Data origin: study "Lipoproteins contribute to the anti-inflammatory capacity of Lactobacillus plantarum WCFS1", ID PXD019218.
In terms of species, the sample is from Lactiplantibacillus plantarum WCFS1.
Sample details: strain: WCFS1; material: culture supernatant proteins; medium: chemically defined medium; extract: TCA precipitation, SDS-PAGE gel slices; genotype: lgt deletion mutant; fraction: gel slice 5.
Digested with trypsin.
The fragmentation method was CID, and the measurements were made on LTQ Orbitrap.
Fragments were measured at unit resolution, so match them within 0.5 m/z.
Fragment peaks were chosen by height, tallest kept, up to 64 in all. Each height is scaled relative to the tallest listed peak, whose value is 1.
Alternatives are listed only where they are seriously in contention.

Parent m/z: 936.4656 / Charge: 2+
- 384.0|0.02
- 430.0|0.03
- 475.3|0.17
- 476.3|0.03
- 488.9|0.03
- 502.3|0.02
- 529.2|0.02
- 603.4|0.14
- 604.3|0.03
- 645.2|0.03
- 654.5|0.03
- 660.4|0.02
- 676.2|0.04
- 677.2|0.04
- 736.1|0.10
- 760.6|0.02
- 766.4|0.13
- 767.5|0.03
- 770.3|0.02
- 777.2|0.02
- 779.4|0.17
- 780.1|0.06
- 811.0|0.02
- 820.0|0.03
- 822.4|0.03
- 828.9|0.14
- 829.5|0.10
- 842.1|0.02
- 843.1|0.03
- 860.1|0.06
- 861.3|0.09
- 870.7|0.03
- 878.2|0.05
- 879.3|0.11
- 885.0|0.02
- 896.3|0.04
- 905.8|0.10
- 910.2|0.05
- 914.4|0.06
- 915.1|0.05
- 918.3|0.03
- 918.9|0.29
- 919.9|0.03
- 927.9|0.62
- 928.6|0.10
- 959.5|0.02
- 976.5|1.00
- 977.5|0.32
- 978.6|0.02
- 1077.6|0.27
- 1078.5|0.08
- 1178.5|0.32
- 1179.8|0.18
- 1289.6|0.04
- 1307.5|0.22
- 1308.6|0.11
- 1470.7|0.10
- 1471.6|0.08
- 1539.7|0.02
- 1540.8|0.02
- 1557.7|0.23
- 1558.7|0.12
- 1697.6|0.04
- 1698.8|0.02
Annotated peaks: y(8)+ (976.5) | y(8)+ M+1 (977.5) | y(10)+ (1178.5) | y(9)+ (1077.6) | y(13)+ (1557.7) | y(11)+ (1307.5) | y(4)+ (475.3) | y(13)++ (779.4) | y(14)++ (828.9) | y(5)+ (603.4) | y(6)+ (766.4) | y(13)+ M+1 (1558.7) | y(11)+ M+1 (1308.6) | y(7)+ or b(8)-NH3+ (879.3) | y(12)+ (1470.7) | y(12)++ (736.1) | y(7)-H2O+ (861.3) | y(9)+ M+1 (1078.5) | y(12)+ M+1 (1471.6) | b(8)-H2O+ (878.2) | b(6)-NH3+ (677.2) | y(11)-H2O+ (1289.6) | b(15)+ (1697.6) | b(8)+ (896.3) | b(6)-H2O+ (676.2) | y(5)+ M+1 (604.3) | y(11)++ (654.5) | y(8)++ (488.9) | y(4)+ M+1 (476.3) | b(15)+ M+1 (1698.8) | y(8)-NH3+ (959.5) | y(13)-H2O+ (1539.7) | b(7)-H2O+ (777.2)
Candidates, best first:
1. NTVSYETTPLYKGNER (very high)
Molecular formula: C81H126N22O29
Monoisotopic mass: 1870.9061 Da
Mass error: +5.6 ppm
Taxon: Lactiplantibacillus plantarum
Observed mass: 1870.917 Da